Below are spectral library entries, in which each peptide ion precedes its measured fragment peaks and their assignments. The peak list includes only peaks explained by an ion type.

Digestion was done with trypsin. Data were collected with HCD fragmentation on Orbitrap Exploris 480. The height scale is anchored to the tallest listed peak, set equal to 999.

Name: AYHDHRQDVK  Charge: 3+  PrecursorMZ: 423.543
[110.071] 999 H immonium / [112.087] 47 R-NH3 immonium / [129.102] 781 y1-H2O / [130.086] 433 y1-NH3 / [136.076] 999 Y immonium / [147.113] 720 y1 /
[181.109] 73 y3²⁺ / [207.113] 671 a2 / [225.099] 58 internal HD-CO / [228.171] 85 y2-H2O / [246.182] 716 y2 / [253.094] 591 internal HD /
[273.135] 49 internal YH-CO / [301.130] 132 internal YH / [345.510] 85 y8³⁺ / [354.156] 78 b3-H2O / [372.167] 154 b3 / [390.680] 50 b6²⁺ /
[391.718] 431 y6²⁺ / [400.195] 62 internal RQD / [416.156] 127 internal YHD / [440.715] 71 y7-NH3²⁺ / [449.229] 110 y7²⁺ / [487.193] 174 b4 /
[508.757] 91 y8-H2O²⁺ / [512.223] 408 b8²⁺ / [517.760] 371 y8²⁺ / [537.253] 831 internal DHRQ / [599.290] 58 y9²⁺ / [645.367] 51 y5 /
[782.426] 247 y6 / [897.454] 148 y7
Reliability: 0.99